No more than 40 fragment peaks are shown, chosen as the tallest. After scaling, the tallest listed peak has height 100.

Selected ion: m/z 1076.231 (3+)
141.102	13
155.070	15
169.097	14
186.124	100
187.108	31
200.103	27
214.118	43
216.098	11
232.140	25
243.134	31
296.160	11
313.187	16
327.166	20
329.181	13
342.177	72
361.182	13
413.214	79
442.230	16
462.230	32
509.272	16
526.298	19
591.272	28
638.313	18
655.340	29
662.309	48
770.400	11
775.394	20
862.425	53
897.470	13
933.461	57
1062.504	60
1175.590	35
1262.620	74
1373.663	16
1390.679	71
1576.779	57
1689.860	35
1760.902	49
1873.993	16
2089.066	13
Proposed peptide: NVQALEIELQSQLALK[Carboxymethyl]QSLEASLAETEGR
Posterior probability: 0.75
Precursor neutral mass: 3225.671 Da
Annotated peaks: 232.140 -> y2, 361.182 -> y3, 462.230 -> y4, 591.272 -> y5, 662.309 -> y6, 775.394 -> y7, 862.425 -> y8, 933.461 -> y9, 1062.504 -> y10, 1175.590 -> y11, 1262.620 -> y12, 1390.679 -> y13, 1576.779 -> y14, 1689.860 -> y15, 1760.902 -> y16, 1873.993 -> y17, 2089.066 -> y19, 214.118 -> b2, 342.177 -> b3, 413.214 -> b4, 526.298 -> b5, 655.340 -> b6, 897.470 -> b8, 1373.663 -> y13-NH3, 509.272 -> b5-NH3, 638.313 -> b6-NH3, 186.124 -> a2, 200.103 -> QA internal, 216.098 -> QS internal, 243.134 -> LE internal, 313.187 -> QAL internal, 329.181 -> LQS internal, 442.230 -> QALE internal

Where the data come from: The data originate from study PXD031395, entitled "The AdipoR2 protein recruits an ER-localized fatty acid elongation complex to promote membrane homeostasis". Species listed for the study: Caenorhabditis elegans and Homo sapiens. The sample: strain: HEK293; material: cells; genotype: HA::AdipoR2 stable expression; extract: anti-HA immunoprecipitate; method: Q Exactive HF, HCD. Proteolysis was carried out with trypsin. Which fragmentation method? HCD.